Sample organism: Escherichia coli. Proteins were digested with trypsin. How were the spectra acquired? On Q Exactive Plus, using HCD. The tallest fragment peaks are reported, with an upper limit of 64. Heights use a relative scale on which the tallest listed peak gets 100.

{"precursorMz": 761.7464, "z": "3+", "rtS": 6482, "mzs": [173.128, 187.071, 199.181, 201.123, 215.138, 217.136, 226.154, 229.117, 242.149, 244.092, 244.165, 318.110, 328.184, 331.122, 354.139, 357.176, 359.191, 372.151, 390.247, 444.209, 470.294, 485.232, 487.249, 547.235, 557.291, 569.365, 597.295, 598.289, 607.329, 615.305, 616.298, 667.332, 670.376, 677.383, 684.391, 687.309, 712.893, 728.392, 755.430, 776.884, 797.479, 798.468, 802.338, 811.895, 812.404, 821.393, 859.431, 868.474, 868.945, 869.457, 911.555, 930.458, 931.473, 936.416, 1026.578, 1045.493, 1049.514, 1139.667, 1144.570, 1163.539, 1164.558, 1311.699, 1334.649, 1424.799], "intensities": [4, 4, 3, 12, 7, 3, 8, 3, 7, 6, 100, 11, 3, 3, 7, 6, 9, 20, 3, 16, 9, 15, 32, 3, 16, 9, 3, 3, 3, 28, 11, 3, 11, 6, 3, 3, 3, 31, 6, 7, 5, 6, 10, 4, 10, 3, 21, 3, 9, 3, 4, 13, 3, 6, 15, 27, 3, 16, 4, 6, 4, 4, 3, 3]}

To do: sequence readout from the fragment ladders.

The precursor m/z of 761.7464 at charge 3+ translates to a neutral mass of 2282.217 Da.

Here is the y series, read from the C-terminus and starting from water plus a proton (19.018):
y2 244.165: +225.147 = a gap that may be K + P (this step gives no order)
y3 359.191: +115.026 = D
y? 487.249: +128.058 = a gap that may be Q, or A + G (this step gives no order)
y? 615.305: +128.056 = Q
y? 728.392: +113.087 = L/I
y? 859.431: +131.039 = M
y? 930.458: +71.027 = A
y? 1045.493: +115.035 = D
y? 1144.570: +99.077 = V
Last y ion to whole peptide (MH+): 1138.65 = a gap that this step does not resolve

Here is the b series, read from the N-terminus and starting from a proton (1.007):
b2 201.123: +200.116 = a gap that may be L/I + S, or T + V (this step gives no order)
b4 444.209: +243.086 = a gap that may be D + Q, or E + N, or G + W (this step gives no order)
b5 557.291: +113.082 = L/I
b6 670.376: +113.085 = L/I
b7 798.468: +128.092 = K
b8 911.555: +113.087 = L/I
b9 1026.578: +115.023 = D
b10 1139.667: +113.089 = L/I
b? 1424.799: +285.132 = a gap that may be E + R, or V + W (this step gives no order)

Partial sequence: [200.116 Da][243.086 Da]LLKLDLVDAMLQ[128.058 Da]D[225.147 Da]. Read L as L or I.

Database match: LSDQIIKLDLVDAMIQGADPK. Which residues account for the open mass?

200.116: LS, 200.116 by calculation
243.086: DQ, 243.086 by calculation
128.058: GA, 128.059 by calculation
225.147: PK, 225.148 by calculation
Peptide mass: 2282.219 Da (calculated).

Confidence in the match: high
Interpreted peaks: y2 (244.165) | y3 (359.191) | y5 (487.249) | y6 (615.305) | y7 (728.392) | y8 (859.431) | y9 (930.458) | y10 (1045.493) | y11 (1144.570) | b2 (201.123) | b4 (444.209) | b5 (557.291) | b6 (670.376) | b7 (798.468) | b8 (911.555) | b9 (1026.578) | b10 (1139.667) | b12 2+ (677.383) | b13 (1424.799) | b13 2+ (712.893) | y2-H2O (226.154) | y6-H2O (597.295) | a2 (173.128) | int(DA) (187.071) | int(LD) (229.117) | int(QI) (242.149) | int(DQ) (244.092) | int(DAM) (318.110) | int(DLV) (328.184) | int(SDQ) (331.122) | int(DQI) (357.176) | int(QGAD) (372.151) | int(IKLD) (470.294)